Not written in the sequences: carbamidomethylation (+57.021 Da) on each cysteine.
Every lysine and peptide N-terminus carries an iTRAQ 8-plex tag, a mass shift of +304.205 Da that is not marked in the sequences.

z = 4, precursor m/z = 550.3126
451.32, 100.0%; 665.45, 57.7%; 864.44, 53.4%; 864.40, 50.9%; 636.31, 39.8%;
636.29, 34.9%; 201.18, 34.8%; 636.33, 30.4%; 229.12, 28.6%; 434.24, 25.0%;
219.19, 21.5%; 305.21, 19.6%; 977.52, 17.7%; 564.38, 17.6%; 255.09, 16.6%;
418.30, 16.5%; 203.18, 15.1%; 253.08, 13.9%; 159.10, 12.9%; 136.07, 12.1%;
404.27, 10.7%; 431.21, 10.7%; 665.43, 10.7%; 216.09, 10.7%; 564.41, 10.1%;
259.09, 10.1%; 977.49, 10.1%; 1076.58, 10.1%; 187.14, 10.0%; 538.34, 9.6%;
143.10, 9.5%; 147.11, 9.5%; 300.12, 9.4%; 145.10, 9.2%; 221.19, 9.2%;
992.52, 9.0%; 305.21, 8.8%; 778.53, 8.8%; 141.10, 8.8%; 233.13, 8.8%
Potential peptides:
* ESDLDLVENTITLK	firm
Chemical formula: C82[13C]14H164N22[15N]2O33
Monoisotopic mass: 2197.2303 Da
Explained intensity: 39%
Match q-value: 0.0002
Measured neutral mass: 2197.221 Da
Order not fixed by the main ion series: E1-D3, L4-D5, E8-T10
Fragment ions:
whole tag: 305.21
y1: 451.32
y2: 564.41
b3: 636.31
y3: 665.45
y4: 778.53
b5: 864.44
b6: 977.52
b7: 1076.58

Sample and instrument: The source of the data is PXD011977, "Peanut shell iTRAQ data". The sample under study is from Arachis hypogaea. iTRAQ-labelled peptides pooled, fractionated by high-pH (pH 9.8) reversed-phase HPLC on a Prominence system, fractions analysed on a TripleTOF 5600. Proteins were cut into peptides with trypsin. Spectra were acquired on TripleTOF 5600.